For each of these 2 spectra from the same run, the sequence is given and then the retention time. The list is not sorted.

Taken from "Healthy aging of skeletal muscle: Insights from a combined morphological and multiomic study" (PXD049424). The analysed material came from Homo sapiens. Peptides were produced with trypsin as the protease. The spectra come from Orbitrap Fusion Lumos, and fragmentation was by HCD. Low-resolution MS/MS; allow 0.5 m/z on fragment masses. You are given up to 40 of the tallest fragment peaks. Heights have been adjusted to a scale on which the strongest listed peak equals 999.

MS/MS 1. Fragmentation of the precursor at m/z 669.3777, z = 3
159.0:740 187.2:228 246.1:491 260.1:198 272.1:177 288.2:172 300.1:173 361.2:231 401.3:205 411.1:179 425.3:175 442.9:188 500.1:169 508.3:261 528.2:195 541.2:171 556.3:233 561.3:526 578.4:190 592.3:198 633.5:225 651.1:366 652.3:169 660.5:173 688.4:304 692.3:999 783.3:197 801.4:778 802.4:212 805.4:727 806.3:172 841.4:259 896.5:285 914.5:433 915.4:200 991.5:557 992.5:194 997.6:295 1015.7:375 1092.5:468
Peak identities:
y_2 246.1
y_3 361.2
y_5 561.3
y_6 692.3
y_7 805.4
y_8 991.5
y_9 1092.5
b_8 801.4
b_8++ 401.3
b_9 914.5
b_10 1015.7
b_10++ 508.3
b_8-H2O 783.3
b_9-H2O 896.5
b_10-H2O 997.6
b_11-H2O++ 592.3
b_7 or y_12++ 688.4
imm W 159.0
b_8 isotope 802.4
y_7 isotope 806.3
b_9 isotope 915.4
y_8 isotope 992.5
Candidate peptides:
#1 KPNPPPGLLTWLMSIDVK (prob. 0.99)
RT (min): 92.3

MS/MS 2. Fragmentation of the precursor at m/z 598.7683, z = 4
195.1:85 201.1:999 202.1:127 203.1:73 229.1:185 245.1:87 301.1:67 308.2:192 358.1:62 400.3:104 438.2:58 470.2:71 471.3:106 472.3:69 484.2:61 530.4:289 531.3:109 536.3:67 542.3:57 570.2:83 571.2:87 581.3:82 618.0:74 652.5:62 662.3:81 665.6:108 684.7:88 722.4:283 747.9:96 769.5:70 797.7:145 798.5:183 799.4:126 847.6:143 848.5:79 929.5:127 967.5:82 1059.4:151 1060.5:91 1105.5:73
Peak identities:
y_3 438.2
y_5 662.3
y_8 1059.4
y_8++ 530.4
y_11+++ 484.2
y_12++ 769.5
y_14++ 847.6
y_16+++ 665.6
y_17+++ 684.7
b_2 229.1
b_5 536.3
b_7 798.5
a_2 201.1
b_14++ or y_13++ 797.7
y_8 isotope 1060.5
Candidate peptides:
#1 DILGHYVGSFEDPYHSHC(cam)MK (prob. 0.99)
RT (min): 47.9